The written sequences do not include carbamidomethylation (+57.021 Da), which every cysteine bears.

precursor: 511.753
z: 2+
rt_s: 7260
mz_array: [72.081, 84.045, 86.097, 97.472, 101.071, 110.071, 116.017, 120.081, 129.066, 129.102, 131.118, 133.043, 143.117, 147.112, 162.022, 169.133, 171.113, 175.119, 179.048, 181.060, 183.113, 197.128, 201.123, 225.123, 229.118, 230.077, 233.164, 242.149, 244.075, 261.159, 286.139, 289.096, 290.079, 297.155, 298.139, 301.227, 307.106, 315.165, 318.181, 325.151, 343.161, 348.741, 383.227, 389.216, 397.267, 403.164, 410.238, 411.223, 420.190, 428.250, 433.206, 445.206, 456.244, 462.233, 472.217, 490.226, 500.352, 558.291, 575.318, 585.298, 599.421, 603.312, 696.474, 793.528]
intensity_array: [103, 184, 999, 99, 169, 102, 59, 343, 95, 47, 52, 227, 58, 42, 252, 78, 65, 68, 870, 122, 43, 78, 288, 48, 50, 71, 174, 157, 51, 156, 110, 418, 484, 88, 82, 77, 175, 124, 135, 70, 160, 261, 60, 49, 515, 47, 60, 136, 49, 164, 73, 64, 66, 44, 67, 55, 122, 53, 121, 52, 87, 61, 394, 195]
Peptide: LGDGLFLQC
Reliability: confident, 99%
Intensity explained: 54% | Bonds covered: 7 of 8 | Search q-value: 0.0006 | Precursor neutral mass: 1021.491 Da | Peptide ends: one end was not made by the enzyme | Order not shown by the fragments: L1-G2
Interpreted peaks:
179.05: y(1)+
307.11: y(2)+
420.19: y(3)+
171.11: b(2)+
286.14: b(3)+
343.16: b(4)+
456.24: b(5)+
603.31: b(6)+
289.10: y(2)-H2O+
290.08: y(2)-NH3+
403.16: y(3)-NH3+
325.15: b(4)-H2O+
585.30: b(6)-H2O+
143.12: a(2)+
315.17: a(4)+
428.25: a(5)+
575.32: a(6)+
230.08: int. GDG
318.18: int. GLF
389.22: int. FLQ
433.21: int. DGLF
84.05: imm. Q-NH3
86.10: imm. L/I
101.07: imm. Q
120.08: imm. F
133.04: imm. C(cam)

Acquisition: Material from Mus musculus was analysed. Recorded for this sample: genotype: wild type. Protease used: trypsin. For these measurements the instrument was Q Exactive Plus and fragmentation was done by HCD.